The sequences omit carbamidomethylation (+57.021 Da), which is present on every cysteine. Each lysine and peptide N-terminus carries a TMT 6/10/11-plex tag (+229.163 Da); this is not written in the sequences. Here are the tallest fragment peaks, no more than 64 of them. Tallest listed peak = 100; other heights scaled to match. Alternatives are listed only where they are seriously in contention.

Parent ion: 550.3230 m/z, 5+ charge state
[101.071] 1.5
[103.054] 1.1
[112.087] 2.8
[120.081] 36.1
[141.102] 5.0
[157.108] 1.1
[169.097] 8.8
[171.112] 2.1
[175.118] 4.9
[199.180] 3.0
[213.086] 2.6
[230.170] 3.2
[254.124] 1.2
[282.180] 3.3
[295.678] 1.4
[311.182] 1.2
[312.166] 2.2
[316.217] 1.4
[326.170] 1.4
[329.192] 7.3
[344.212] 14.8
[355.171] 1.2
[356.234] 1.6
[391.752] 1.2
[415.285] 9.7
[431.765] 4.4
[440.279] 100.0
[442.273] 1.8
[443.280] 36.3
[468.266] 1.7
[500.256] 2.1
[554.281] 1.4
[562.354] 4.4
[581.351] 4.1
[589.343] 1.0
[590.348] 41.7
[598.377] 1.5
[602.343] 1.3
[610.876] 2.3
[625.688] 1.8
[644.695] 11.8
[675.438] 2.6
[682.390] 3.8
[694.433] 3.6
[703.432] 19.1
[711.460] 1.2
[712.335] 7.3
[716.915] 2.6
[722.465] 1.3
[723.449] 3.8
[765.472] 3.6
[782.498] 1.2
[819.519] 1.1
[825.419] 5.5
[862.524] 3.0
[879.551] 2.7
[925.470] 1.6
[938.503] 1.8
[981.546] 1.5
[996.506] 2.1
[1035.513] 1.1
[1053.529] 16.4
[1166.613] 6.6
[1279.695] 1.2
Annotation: 112.087 is Imm-R-NH3, 120.081 is Imm-F, 141.102 is internal PA-CO, 157.108 is y1-H2O+, 169.097 is internal PA, 171.112 is internal IG, 175.118 is y1+, 213.086 is internal PD, 230.170 is tag ion, 282.180 is internal PAI, 311.182 is y3-H2O+, 312.166 is y3-NH3+, 316.217 is a1+, 326.170 is internal PDI, 329.192 is y3+, 344.212 is b1+, 356.234 is y6++, 391.752 is y7++, 415.285 is a2+, 431.765 is y8-NH3++, 440.279 is y8++, 443.280 is b2+, 468.266 is y4-NH3+, 554.281 is internal PDIID, 562.354 is a3+, 581.351 is y5-NH3+, 590.348 is b3+, 598.377 is y5+, 610.876 is y11++, 625.688 is y17+++, 644.695 is y18+++, 675.438 is a4+, 682.390 is y19+++, 694.433 is y6-NH3+, 703.432 is b4+, 711.460 is y6+, 716.915 is y13++, 765.472 is y7-NH3+, 782.498 is y7+, 862.524 is y8-NH3+, 879.551 is y8+
Assignment: NVFIIGATNRPDIIDPAILRPGR, secure
Elemental formula: C121[13C]4H208N35[15N]O33; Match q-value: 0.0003; Measured neutral mass: 2746.579 Da; Stretches of unproven order: A7-R10, P11-D12, I13-D15, L19-R20, P21-G22

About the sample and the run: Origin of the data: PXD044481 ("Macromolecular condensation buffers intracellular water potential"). The sample was obtained from Mus musculus. Recorded for this sample: material: primary lung fibroblasts; tmt channels: control, hypoosmotic, hyperosmotic, low temperature, high temperature (duplicates) mixed in one run. Protease: trypsin. Acquisition: HCD on Q Exactive.